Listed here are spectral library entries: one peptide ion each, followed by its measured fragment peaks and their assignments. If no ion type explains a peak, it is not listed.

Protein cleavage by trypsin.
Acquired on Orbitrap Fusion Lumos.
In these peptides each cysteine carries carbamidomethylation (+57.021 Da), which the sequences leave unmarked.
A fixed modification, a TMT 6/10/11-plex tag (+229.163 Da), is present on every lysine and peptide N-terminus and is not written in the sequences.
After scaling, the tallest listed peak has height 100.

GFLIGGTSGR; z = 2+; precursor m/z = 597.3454
112.087 | 12 <imm. R-NH3> / 120.080 | 7 <imm. F> / 157.108 | 5 <y1-H2O+> / 158.092 | 27 <y1-NH3+> / 175.118 | 39 <y1+> / 215.113 | 21 <y2-NH3+>
230.169 | 78 <intact tag> / 232.139 | 10 <y2+> / 259.196 | 11 <a1+> / 287.191 | 38 <b1+> / 302.145 | 18 <y3-NH3+> / 319.171 | 8 <y3+>
403.192 | 6 <y4-NH3+> / 406.264 | 37 <a2+> / 434.259 | 76 <b2+> / 477.240 | 9 <y5+> / 517.235 | 13 <y6-NH3+> / 519.348 | 32 <a3+>
534.262 | 45 <y6+> / 547.343 | 100 <b3+> / 588.339 | 18 <precursor-H2O++> / 632.433 | 8 <a4+> / 647.346 | 33 <y7+> / 660.427 | 47 <b4+>
717.448 | 30 <b5+> / 760.430 | 32 <y8+> / 774.470 | 37 <b6+> / 847.523 | 14 <a7+> / 857.507 | 6 <b7-H2O+> / 875.518 | 16 <b7+>
907.498 | 14 <y9+> / 934.552 | 6 <a8+> / 962.550 | 11 <b8+>
Est. probability: 99%

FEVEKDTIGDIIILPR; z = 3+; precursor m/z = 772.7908
175.118 | 17 <y1+> / 227.175 | 8 <internal II> / 255.144 | 35 <y2-NH3+> / 272.171 | 43 <y2+> / 349.242 | 9 <a1+> / 368.229 | 13 <y3-NH3+>
377.237 | 14 <b1+> / 385.255 | 14 <y3+> / 399.223 | 7 <internal IGDI> / 506.281 | 26 <b2+> / 546.329 | 10 <b5++> / 611.425 | 10 <y5+>
724.507 | 69 <y6+> / 734.393 | 15 <b4+> / 787.928 | 9 <b10-H2O++> / 896.561 | 13 <y8+> / 906.048 | 10 <y14++> / 1110.688 | 27 <y10+>
1206.675 | 63 <b6+> / 1307.725 | 10 <b7+> / 1582.966 | 13 <y12+> / 1592.856 | 100 <b10+> / 1705.941 | 49 <b11+> / 1819.028 | 34 <b12+>
1932.103 | 11 <b13+>
Est. probability: 99%

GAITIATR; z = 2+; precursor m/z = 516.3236
112.087 | 8 <imm. R-NH3> / 157.108 | 5 <y1-H2O+> / 158.092 | 20 <y1-NH3+> / 173.092 | 12 <internal AT> / 175.118 | 93 <y1+> / 215.138 | 8 <internal IT>
230.170 | 83 <intact tag> / 259.140 | 18 <y2-NH3+> / 287.191 | 14 <b1+> / 330.177 | 13 <y3-NH3+> / 330.233 | 14 <a2+> / 347.203 | 16 <y3+>
358.229 | 30 <b2+> / 443.318 | 16 <a3+> / 471.313 | 32 <b3+> / 507.321 | 20 <precursor-H2O++> / 554.349 | 25 <b4-H2O+> / 561.335 | 17 <y5+>
572.360 | 100 <b4+> / 657.450 | 13 <a5+> / 667.435 | 11 <b5-H2O+> / 674.422 | 14 <y6+> / 685.444 | 60 <b5+> / 745.456 | 13 <y7+>
756.481 | 24 <b6+>
Est. probability: 99%